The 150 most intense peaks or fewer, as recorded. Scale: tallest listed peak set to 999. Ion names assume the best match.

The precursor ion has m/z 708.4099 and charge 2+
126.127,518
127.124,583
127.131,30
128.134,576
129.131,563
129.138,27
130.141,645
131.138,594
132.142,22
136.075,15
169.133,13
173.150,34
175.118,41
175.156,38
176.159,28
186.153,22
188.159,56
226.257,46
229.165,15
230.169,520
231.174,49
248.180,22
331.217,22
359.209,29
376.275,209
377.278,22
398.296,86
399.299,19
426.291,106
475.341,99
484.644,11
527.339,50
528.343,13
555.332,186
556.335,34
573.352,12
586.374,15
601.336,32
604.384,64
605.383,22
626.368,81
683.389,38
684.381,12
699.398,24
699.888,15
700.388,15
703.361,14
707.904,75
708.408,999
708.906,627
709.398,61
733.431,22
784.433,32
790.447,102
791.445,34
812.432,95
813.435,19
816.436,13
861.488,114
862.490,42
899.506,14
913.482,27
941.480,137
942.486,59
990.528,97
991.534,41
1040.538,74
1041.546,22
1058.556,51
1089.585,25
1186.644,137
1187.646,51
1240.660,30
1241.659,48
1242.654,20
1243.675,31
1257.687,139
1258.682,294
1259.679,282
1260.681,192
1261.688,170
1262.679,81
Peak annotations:
- y1, 376.275
- y2, 475.341
- y3, 604.384
- y4, 733.431
- y5, 790.447
- y6, 861.488
- y7, 990.528
- y8, 1089.585
- b2, 426.291
- b3, 555.332
- b4, 626.368
- b5, 683.389
- b6, 812.432
- b7, 941.480
- b8, 1040.538
- y3-H2O, 586.374
- a2, 398.296
- a3, 527.339
- a6, 784.433
- a7, 913.482
- precursor-H2O²⁺, 699.398
- precursor-NH3²⁺, 699.888
- precursor²⁺, 708.408
- whole tag, 230.169
- tag reporter, 126.127
- tag reporter, 127.124
- tag reporter, 127.131
- tag reporter, 128.134
- tag reporter, 129.131
- tag reporter, 129.138
- tag reporter, 130.141
- tag reporter, 131.138
- tag reporter+i, 132.142
- whole tag+i, 231.174
- y1+i, 377.278
- a2+i, 399.299
- a3+i, 528.343
- b3+i, 556.335
- y3+i, 605.383
- precursor-NH3²⁺+i, 700.388
- precursor²⁺+i, 708.906
- y5+i, 791.445
- b6+i, 813.435
- y6+i, 862.490
- b7+i, 942.486
- y7+i, 991.534
- b8+i, 1041.546
Possible sequences:
  [TMT6plex]-PVEAGEEVK[TMT6plex] (confident)
Mass error: -1.5 ppm
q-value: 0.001
Protein: Protein-glutamine gamma-glutamyltransferase 2 (TGM2, P21980)
Protein positions: 641-649
Organism: Homo sapiens
Residues whose order the peaks leave open: none

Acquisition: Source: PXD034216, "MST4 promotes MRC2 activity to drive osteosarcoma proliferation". Biological source: Homo sapiens. Sample details: strain: SaOS-2; material: osteosarcoma cells; tmt mix: MST4 overexpression and empty vector control, three replicates each. Digestion of the proteins employed trypsin. Spectra were acquired by HCD fragmentation; the instrument was Orbitrap Fusion.